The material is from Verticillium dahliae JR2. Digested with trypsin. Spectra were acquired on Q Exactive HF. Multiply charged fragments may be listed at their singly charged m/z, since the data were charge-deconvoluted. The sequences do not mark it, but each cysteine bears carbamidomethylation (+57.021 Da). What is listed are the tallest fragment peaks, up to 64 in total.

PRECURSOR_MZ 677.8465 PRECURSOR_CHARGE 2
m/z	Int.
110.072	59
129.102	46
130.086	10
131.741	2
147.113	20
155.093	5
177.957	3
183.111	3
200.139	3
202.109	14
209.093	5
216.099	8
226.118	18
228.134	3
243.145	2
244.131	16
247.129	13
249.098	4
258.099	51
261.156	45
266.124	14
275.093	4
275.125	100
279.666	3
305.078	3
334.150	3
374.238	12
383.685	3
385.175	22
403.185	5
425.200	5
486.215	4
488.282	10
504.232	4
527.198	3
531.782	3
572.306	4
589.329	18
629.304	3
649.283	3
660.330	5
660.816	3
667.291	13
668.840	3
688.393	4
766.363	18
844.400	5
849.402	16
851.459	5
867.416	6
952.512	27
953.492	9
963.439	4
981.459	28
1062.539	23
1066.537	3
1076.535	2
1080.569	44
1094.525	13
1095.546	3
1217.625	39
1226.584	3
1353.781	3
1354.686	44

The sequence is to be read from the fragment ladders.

In neutral form, the 2+ precursor at m/z 677.8465 has a mass of 1353.678 Da.

The y series goes from the C-terminus, and its starting value is water plus a proton (19.018):
y1 147.113: +128.095 = K
y2 261.156: +114.043 = N
y3 374.238: +113.082 = L/I
y4 488.282: +114.044 = N
y5 589.329: +101.047 = T
y6 688.393: +99.064 = V
y7 851.459: +163.066 = Y
y8 952.512: +101.053 = T
y9 1080.569: +128.057 = Q
y10 1217.625: +137.056 = H
Interval from the last y ion to the full peptide (MH+): 137.06 = H

b-ion series, N-terminus onward, starting at 1.007 (a proton):
b2 275.125: +274.118 = perhaps H + H
b3 403.185: +128.060 = Q
b4 504.232: +101.047 = T
b5 667.291: +163.059 = Y
b6 766.363: +99.072 = V
b7 867.416: +101.053 = T
b8 981.459: +114.043 = N
b9 1094.525: +113.066 = L/I
What remains between the final b ion and the whole peptide (MH+, less water)? 242.15 = a gap (could be K + N, in either order)

With a calculated mass of 1353.679 Da, HHQTYVTNLNK is the matched peptide. Note that the steps do not separate L from I.

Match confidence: 0.99
Annotated peaks:
- 147.113: y1
- 261.156: y2
- 374.238: y3
- 488.282: y4
- 589.329: y5
- 688.393: y6
- 851.459: y7
- 952.512: y8
- 1080.569: y9
- 1217.625: y10
- 275.125: b2
- 403.185: b3
- 504.232: b4
- 667.291: b5
- 334.150: b5++
- 766.363: b6
- 383.685: b6++
- 867.416: b7
- 981.459: b8
- 1094.525: b9
- 129.102: y1-H2O
- 130.086: y1-NH3
- 243.145: y2-H2O
- 244.131: y2-NH3
- 572.306: y5-NH3
- 531.782: y9-H2O++
- 385.175: b3-H2O
- 486.215: b4-H2O
- 649.283: b5-H2O
- 849.402: b7-H2O
- 425.200: b7-H2O++
- 963.439: b8-H2O
- 1076.535: b9-H2O
- 247.129: a2
- 1066.537: a9
- 668.840: parent-H2O++
- 1354.686: parent
- 200.139: NL-CO internal
- 216.099: TN internal
- 228.134: NL internal
- 266.124: HQ internal
- 110.072: immonium H